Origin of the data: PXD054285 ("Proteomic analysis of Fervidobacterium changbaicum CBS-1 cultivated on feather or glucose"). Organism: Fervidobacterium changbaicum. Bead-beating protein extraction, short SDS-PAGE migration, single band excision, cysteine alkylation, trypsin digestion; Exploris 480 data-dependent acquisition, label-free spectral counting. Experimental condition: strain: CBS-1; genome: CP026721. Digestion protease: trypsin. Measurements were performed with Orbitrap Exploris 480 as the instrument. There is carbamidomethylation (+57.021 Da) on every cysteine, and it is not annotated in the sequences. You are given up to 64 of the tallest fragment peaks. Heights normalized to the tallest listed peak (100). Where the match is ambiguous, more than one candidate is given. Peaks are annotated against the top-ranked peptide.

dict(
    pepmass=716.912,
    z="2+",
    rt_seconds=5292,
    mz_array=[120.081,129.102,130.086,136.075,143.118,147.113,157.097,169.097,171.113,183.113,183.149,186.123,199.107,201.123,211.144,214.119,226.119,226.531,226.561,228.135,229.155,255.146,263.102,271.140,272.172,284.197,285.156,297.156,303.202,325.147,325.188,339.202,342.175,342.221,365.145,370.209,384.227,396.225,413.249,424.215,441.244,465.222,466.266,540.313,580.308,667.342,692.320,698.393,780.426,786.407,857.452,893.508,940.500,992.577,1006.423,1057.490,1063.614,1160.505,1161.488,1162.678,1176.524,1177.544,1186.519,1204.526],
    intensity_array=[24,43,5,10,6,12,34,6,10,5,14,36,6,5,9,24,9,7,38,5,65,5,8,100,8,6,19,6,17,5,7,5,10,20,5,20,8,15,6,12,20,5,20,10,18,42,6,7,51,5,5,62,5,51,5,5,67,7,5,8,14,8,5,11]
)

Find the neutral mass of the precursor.
Result 1431.809 Da; calc: (m/z − 1.00728) × 2.

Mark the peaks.
y1 at 147.113, y3 at 303.202, y4 at 466.266, y5 at 580.308, y6 at 667.342, y7 at 780.426, y8 at 893.508, y9 at 992.577, y10 at 1063.614, y11 at 1162.678, b2 at 157.097, b3 at 271.140, b4 at 370.209, b5 at 441.244, b6 at 540.313, y1-NH3 at 130.086, y2-NH3 at 229.155, b5-NH3 at 424.215, a2 at 129.102, a5 at 413.249, int VA-CO at 143.118, int VA at 171.113, int LS-H2O at 183.113, int VN-CO at 186.123, int LS at 201.123, int VN at 214.119, int AVI at 284.197, int NVA at 285.156, int SNY at 365.145, int VNVA at 384.227, Y immonium at 136.075

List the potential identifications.
#1 GVNVAVILSNYGVK | secure

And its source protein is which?
Ribokinase (CBS1_02915, A0ABX5QQT3), residues 42 to 55.

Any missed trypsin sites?
None were missed.